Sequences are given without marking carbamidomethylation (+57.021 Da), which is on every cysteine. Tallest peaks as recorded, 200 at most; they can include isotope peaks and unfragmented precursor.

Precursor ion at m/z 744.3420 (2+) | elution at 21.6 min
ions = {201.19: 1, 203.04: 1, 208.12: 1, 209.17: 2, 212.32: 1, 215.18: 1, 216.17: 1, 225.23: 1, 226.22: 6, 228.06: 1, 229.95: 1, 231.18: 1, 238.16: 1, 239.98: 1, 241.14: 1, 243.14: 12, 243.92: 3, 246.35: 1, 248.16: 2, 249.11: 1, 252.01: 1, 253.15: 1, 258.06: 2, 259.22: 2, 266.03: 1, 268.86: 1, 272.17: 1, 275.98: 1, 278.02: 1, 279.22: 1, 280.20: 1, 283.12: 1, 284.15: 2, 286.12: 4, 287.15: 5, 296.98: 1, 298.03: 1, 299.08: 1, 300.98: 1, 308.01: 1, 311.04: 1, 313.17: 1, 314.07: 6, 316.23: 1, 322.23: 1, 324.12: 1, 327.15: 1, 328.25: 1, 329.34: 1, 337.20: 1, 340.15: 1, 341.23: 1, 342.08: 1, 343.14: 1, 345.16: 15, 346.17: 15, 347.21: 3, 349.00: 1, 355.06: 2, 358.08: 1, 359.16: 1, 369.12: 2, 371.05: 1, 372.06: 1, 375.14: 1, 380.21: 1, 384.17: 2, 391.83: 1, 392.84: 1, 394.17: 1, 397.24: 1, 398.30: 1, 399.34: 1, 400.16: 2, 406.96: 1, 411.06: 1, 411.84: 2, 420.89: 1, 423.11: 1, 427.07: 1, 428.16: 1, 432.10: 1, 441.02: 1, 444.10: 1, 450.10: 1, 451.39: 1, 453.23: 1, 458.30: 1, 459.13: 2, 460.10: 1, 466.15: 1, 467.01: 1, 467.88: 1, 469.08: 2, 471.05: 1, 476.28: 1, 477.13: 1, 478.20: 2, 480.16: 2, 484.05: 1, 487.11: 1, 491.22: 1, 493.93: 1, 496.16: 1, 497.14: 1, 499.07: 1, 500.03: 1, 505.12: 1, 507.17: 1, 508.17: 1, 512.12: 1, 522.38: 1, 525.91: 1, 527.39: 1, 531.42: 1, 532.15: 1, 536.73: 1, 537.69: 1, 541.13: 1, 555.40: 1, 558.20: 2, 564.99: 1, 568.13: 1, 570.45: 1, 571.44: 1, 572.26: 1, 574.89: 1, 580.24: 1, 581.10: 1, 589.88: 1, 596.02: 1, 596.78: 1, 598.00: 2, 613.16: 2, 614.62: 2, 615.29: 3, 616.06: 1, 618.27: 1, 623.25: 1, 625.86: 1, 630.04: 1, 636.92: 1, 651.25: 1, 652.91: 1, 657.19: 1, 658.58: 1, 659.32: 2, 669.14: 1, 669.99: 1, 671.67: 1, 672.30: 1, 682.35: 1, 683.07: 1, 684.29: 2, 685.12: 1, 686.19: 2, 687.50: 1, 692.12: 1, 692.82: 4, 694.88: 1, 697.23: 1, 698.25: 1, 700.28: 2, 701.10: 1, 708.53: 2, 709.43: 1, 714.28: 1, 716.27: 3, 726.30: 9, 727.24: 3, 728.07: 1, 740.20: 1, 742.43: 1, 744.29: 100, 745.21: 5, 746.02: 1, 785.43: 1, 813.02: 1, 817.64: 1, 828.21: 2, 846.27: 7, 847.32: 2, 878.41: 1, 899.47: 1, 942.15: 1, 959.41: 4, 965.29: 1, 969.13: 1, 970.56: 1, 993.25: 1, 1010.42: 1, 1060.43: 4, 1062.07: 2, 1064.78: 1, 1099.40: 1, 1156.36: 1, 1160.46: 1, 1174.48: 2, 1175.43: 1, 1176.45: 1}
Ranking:
- NQANTICAHMAEK, 0.99
Theoretical neutral mass: 1486.6657 Da
Precursor error: +2.5 ppm
Explained intensity: 14%
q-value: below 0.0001
Organism: Bacillus subtilis
Marked peaks: 243.14 -> b(2); 286.12 -> a(3); 314.07 -> b(3); 400.16 -> a(4); 428.16 -> b(4); 478.20 -> y(4); 480.16 -> y(8)^2; 615.29 -> y(5); 686.19 -> y(6); 846.27 -> y(7); 847.32 -> y(7) iso1; 959.41 -> y(8); 1010.42 -> b(9); 1060.43 -> y(9); 1174.48 -> y(10); 1175.43 -> y(10) iso1

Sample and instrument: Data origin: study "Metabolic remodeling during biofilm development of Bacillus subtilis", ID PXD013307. The sample was prepared from Bacillus subtilis subsp. subtilis NCIB 3610 = ATCC 6051 = DSM 10. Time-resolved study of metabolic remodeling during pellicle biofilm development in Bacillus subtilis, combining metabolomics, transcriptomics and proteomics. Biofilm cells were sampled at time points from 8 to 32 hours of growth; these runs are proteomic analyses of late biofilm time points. Sample conditions: strain: NCIB 3610; material: pellicle biofilm cells; time: 32 h. Digestion of the proteins employed trypsin. Fragmented using HCD. Fragment m/z values are accurate only to about 0.5.